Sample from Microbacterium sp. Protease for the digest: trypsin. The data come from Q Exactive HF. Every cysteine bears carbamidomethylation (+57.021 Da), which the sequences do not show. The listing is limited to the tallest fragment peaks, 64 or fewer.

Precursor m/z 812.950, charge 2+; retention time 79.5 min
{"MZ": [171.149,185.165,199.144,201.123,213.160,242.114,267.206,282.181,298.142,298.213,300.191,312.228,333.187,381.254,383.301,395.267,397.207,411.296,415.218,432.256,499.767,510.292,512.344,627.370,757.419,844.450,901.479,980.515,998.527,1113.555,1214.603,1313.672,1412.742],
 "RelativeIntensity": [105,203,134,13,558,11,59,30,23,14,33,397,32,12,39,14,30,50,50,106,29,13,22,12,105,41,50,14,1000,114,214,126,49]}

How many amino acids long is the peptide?
16 amino acid residues.

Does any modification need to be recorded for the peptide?
No reportable modification.

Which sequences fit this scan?
IVVVTDPGSPLDVSAR (firm)

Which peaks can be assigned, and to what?
ion	m/z
y10	998.527
b2	213.160
b3	312.228
y12	1214.603
a2	185.165
internal-VV	199.144
y13	1313.672
y11	1113.555
y4	432.256
internal-VV-CO	171.149
y7	757.419
b4	411.296
internal-VVTD	415.218
y9	901.479
y14	1412.742
y8	844.450
a4	383.301
internal-VVT	300.191
y3	333.187
internal-VVT-H2O	282.181
y10++	499.767
b5	512.344
y10-H2O	980.515
internal-VVV	298.213
internal-VT	201.123
b6	627.370
internal-PGS	242.114